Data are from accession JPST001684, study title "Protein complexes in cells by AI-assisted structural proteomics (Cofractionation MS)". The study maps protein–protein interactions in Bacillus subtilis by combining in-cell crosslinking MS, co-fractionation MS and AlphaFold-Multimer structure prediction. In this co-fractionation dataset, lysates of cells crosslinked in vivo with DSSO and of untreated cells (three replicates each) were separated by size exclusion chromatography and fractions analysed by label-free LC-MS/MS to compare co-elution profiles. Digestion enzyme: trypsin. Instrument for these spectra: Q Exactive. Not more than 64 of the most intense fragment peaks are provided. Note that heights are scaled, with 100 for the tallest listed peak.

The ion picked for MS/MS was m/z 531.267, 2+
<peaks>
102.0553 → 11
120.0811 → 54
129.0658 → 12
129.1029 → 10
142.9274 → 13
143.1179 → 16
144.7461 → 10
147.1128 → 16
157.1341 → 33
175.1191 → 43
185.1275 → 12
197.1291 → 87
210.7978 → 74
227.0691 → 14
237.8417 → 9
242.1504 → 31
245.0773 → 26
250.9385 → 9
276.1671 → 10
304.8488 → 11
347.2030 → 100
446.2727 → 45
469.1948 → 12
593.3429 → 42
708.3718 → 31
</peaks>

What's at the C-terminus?
R, arginine.

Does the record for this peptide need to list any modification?
Yes; cyclisation to pyroglutamate on the N-terminus.

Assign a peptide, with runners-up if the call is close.
(pyro)-QIEDFVATR
Match confidence: 99%
Competing matches: -

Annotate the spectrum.
y(1) 175.1191 | y(2) 276.1671 | y(3) 347.2030 | y(4) 446.2727 | y(5) 593.3429 | y(6) 708.3718 | b(4) 469.1948 | a(2) 197.1291 | internal ED 245.0773 | E immonium 102.0553 | F immonium 120.0811

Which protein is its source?
Flagellar protein FliT (fliT, P39740), residues 30 to 38.

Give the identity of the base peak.
Assignment for m/z 347.2030: y(3), i.e. the last 3 residues (ATR), charge 1+.